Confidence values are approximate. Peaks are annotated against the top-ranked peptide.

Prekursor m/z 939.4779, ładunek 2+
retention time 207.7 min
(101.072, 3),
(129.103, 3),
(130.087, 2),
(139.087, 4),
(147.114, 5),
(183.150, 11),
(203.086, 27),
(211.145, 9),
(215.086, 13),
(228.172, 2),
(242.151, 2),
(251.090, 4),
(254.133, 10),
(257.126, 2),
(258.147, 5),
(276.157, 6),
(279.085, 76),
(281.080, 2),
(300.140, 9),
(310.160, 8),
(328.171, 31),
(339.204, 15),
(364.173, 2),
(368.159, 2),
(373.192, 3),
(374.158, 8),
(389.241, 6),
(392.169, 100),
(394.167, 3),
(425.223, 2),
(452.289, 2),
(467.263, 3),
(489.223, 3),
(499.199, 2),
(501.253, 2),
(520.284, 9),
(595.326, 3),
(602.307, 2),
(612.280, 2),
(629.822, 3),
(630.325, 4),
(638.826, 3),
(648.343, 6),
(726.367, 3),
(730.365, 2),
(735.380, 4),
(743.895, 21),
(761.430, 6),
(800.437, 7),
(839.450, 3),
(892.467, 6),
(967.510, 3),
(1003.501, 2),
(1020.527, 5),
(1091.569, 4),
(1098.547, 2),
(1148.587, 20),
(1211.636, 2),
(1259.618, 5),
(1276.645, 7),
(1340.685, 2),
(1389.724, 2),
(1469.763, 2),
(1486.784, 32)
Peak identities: {"147.114": "y1 +K", "276.157": "y2 +E", "389.241": "y3 +L", "520.284": "y4 +M", "648.343": "y5 +Q", "761.430": "y6 +L", "892.467": "y7 +M", "1020.527": "y8 +Q", "1091.569": "y9 +A", "1148.587": "y10 +G", "1276.645": "y11 +Q", "638.826": "y11(2+)", "1389.724": "y12 +L", "1486.784": "y13 +P", "743.895": "y13(2+)", "800.437": "y14(2+) +L", "279.085": "b2 +M[Oxidation]M", "392.169": "b3 +L", "489.223": "b4 +P", "602.307": "b5 +L", "730.365": "b6 +Q", "129.103": "y1-H2O", "130.087": "y1-NH3", "258.147": "y2-H2O", "630.325": "y5-H2O", "1003.501": "y8-NH3", "1259.618": "y11-NH3", "629.822": "y11-H2O(2+)", "1469.763": "y13-NH3", "735.380": "y13-NH3(2+)", "215.086": "b2-CH4SO", "328.171": "b3-CH4SO", "374.158": "b3-H2O", "425.223": "b4-CH4SO", "251.090": "a2", "364.173": "a3", "183.150": "int. LP-CO", "211.145": "int. LP", "242.151": "int. LQ", "257.126": "int. QGA", "339.204": "int. PLQ", "373.192": "int. QML", "452.289": "int. LPLQ", "467.263": "int. PLQGA", "501.253": "int. QMLQ", "595.326": "int. PLQGAQ", "101.072": "imm Q"}
Leading candidate: M[Oxidation]MLPLQGAQMLQMLEK 55%; or MM[Oxidation]LPLQGAQMLQMLEK 40%
Taxon: Homo sapiens

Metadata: Material from Homo sapiens was analysed. Experimental condition: method: Q Exactive, LC-MS/MS. Digest: trypsin. The method of fragmentation was HCD.